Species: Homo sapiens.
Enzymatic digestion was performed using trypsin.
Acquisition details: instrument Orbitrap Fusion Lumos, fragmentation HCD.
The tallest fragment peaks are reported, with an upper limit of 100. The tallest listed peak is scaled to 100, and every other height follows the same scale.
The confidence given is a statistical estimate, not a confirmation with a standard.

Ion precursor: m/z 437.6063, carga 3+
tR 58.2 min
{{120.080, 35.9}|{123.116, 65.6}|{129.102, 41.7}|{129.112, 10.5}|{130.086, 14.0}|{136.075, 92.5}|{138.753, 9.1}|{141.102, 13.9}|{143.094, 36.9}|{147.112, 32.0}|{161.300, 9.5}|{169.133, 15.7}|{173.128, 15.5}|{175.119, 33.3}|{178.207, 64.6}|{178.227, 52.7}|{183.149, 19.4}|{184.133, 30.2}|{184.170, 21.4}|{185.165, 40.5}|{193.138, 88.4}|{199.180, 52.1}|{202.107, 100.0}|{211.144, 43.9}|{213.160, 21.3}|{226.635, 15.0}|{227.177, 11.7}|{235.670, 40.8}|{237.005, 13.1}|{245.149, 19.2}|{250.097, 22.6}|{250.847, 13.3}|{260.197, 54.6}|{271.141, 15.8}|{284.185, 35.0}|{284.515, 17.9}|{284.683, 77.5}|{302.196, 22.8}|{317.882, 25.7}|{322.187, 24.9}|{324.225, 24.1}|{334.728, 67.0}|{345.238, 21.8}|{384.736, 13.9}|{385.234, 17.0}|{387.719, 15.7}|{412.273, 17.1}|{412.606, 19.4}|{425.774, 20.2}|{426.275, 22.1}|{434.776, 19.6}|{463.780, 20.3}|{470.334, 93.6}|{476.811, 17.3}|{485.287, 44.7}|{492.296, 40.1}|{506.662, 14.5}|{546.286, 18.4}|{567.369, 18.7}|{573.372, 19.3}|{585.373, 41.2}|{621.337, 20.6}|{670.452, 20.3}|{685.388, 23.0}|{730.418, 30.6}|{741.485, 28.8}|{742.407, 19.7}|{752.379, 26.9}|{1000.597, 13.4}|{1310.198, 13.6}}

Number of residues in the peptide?
Its length is 11 residues.

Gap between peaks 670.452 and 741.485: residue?
The residue mass of alanine (A) is 71.037, which matches the gap of 71.033.

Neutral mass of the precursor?
1309.797 Da [(m/z − 1.00728) × 3].

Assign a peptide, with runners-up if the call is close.
1. VLDK(+114.04)ATVPIIK - confident, 99%

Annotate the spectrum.
147.112 -> y1 | 260.197 -> y2 | 470.334 -> y4 | 235.670 -> y4^2+ | 670.452 -> y6 | 741.485 -> y7 | 213.160 -> b2 | 742.407 -> b6 | 129.102 -> y1-18 | 130.086 -> y1-17 | 185.165 -> a2

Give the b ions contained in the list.
b2 and b6.

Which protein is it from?
Terminal nucleotidyltransferase 4B (TENT4B, Q8NDF8), residues 211 to 221; the same sequence is also encoded elsewhere (other genes: 1).

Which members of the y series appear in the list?
y1, y2, y4, y6 and y7.

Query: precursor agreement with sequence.
The m/z calculates to 437.6063, so the error is +0.1 ppm.